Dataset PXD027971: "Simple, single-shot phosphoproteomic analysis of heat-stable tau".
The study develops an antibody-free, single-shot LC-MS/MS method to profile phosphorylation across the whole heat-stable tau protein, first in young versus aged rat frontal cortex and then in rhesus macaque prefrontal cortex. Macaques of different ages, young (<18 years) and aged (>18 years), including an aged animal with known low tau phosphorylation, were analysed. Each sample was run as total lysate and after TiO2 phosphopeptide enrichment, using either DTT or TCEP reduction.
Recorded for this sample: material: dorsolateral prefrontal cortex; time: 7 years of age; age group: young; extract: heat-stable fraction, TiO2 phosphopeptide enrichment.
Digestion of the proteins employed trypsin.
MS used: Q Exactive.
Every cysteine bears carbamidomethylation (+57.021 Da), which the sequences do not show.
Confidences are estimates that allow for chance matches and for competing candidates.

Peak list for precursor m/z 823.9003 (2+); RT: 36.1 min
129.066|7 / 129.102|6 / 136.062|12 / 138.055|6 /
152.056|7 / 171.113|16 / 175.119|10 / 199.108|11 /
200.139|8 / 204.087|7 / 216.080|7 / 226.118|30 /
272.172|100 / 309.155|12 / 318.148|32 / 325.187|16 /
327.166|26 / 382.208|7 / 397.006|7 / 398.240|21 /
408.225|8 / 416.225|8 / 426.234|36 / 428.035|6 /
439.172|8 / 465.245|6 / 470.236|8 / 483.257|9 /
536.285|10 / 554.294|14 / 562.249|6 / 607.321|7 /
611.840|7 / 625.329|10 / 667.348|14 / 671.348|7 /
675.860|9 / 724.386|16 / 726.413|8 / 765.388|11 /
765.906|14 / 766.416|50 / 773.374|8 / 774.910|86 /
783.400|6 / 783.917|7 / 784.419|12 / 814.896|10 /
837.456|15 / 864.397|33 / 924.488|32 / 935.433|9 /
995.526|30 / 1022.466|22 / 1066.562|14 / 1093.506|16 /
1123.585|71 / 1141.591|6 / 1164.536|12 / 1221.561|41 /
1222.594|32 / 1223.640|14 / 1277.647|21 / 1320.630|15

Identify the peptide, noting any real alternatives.
TPQVGAASAPAKES[Phospho]PR, 99%

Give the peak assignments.
129.07 (internal GA), 171.11 (a2), 175.12 (y1), 199.11 (b2), 200.14 (internal AK), 226.12 (internal PQ), 272.17 (y2), 309.16 (b3-H2O), 325.19 (internal PQV), 327.17 (b3), 382.21 (internal PQVG), 398.24 (a4), 408.23 (b4-H2O), 426.23 (b4), 439.17 (y3), 465.25 (b5-H2O), 470.24 (y4-H3PO4), 483.26 (b5), 536.29 (b6-H2O), 554.29 (b6), 607.32 (b7-H2O), 625.33 (b7), 675.86 (y14-H3PO4 2+), 724.39 (y15-H3PO4 2+), 765.39 (b9-H2O), 766.42 (y7-H3PO4), 773.37 (y15 2+), 774.91 (prec-H3PO4 2+), 783.40 (b9), 814.90 (prec-H2O 2+), 837.46 (y8-H3PO4), 864.40 (y7), 924.49 (y9-H3PO4), 935.43 (y8), 995.53 (y10-H3PO4), 1022.47 (y9), 1066.56 (y11-H3PO4), 1093.51 (y10), 1123.59 (y12-H3PO4), 1164.54 (y11), 1221.56 (y12), 1277.65 (b14-H3PO4), 1320.63 (y13)